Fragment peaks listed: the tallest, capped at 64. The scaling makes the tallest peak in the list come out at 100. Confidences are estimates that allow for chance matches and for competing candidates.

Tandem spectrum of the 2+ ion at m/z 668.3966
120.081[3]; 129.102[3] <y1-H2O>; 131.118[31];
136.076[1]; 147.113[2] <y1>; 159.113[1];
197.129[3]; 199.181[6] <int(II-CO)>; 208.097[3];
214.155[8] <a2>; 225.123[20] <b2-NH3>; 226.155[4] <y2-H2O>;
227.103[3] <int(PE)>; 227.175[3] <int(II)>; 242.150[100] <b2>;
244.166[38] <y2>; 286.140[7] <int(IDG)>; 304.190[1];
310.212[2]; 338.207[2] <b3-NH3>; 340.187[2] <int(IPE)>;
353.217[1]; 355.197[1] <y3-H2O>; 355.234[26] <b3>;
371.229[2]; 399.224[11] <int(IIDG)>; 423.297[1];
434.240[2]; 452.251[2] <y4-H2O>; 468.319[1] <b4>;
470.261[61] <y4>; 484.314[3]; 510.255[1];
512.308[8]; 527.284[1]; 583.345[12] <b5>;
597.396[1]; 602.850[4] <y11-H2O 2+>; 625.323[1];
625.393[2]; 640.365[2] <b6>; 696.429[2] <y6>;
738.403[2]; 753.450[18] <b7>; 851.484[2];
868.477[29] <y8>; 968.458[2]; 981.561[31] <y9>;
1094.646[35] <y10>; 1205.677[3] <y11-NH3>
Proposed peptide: LQIIDGIIPEPK
Match confidence: very strong, 99%
Modifications: none; Explained intensity: 85%; Cleavages seen: 9 of 11; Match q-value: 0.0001; Protein's organism: Synechocystis sp.

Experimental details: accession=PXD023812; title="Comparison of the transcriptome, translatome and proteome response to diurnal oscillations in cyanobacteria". In terms of species, the sample is from Synechocystis sp. PCC 6803 substr. GT-I. Conditions of this sample: strain: PCC 6803 substrain GT-I; material: cells; medium: BG-11; setting: turbidostat photobioreactor, artificial day-night light regime, 7% CO2. Protein cleavage by trypsin. Instrument: Q Exactive HF (fragmentation by HCD).